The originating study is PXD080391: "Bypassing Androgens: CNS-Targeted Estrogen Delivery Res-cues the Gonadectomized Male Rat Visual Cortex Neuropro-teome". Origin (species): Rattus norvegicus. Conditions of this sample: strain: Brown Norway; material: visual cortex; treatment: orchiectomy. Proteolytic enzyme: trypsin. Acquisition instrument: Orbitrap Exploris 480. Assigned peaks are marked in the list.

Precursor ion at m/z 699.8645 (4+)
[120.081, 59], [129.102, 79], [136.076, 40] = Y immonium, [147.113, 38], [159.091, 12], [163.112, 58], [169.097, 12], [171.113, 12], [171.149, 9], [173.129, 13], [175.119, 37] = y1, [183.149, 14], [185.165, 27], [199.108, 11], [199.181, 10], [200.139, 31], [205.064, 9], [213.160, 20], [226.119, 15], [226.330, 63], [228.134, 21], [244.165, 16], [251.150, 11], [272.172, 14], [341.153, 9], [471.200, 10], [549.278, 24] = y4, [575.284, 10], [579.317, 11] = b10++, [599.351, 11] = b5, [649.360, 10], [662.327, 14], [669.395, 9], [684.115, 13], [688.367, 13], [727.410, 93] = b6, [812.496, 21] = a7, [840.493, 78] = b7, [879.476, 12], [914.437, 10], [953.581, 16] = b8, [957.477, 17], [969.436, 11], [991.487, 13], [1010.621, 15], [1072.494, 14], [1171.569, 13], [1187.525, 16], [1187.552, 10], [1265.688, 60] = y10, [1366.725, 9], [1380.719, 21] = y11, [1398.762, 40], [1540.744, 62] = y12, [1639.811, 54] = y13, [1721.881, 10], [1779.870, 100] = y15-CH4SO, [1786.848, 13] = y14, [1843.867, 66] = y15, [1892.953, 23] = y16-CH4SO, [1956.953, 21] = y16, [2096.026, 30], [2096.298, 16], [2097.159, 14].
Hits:
#1 ERVLTQLLGM[+15.9949]VC[+57.0215]DVRPQVHPNYR: very strong
PTMs: oxidation on M10 and carbamidomethylation on C12
Calculated monoisotopic mass: 2795.4323 Da
Mass error: -1.2 ppm
Matched intensity: 46%
Cleavages seen: 11 of 22
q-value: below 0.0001
Observed mass: 2795.429 Da